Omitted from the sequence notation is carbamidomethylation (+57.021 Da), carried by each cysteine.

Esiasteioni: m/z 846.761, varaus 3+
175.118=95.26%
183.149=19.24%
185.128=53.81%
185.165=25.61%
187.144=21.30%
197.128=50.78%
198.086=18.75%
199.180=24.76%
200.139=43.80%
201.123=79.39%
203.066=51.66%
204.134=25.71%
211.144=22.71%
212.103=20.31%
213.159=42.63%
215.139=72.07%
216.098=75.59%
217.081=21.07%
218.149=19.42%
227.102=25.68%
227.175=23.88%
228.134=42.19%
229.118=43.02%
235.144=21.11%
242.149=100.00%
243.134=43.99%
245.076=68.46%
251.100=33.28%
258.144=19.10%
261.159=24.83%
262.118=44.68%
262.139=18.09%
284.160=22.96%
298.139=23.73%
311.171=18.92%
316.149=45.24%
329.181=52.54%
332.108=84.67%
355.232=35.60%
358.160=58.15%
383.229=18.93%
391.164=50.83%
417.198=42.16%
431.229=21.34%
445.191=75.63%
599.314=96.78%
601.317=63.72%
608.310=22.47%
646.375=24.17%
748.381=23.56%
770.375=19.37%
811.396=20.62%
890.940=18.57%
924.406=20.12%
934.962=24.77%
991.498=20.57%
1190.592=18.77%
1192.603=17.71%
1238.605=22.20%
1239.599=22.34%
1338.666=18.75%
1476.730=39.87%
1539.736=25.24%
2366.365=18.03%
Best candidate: ISEDILSQIFQALDDLEKEM(+15.99)GK (very likely, 90%)
Modifications: oxidation on M20
Matched intensity: 13%
Backbone bonds with an ion: 6 of 21
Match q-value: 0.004
Protein match: Pyruvate, phosphate dikinase (ppdK, F4LSZ5)
Location: 58-79
Protein's organism: Tepidanaerobacter acetatoxydans
Stretches of unproven order: I1-S2, E3-D4, I5-S7, Q8-I9, F10-E17, K18-M20, G21-K22
Assigned peaks:
m/z 201.123: b2
m/z 445.191: b4
m/z 417.198: a4
m/z 204.134: y2
m/z 1539.736: y13
m/z 608.310: y5
m/z 770.375: y13^2
m/z 890.940: y15^2

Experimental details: The sample: organism: SEM1b microbial consortium (Ruminiclostridium thermocellum, Coprothermobacter proteolyticus, Methanothermobacter thermautotrophicus and others); material: cells from culture; medium: spruce cellulose medium; time: 18 h. Enzyme: trypsin. Note that the data were acquired on Q Exactive with HCD fragmentation.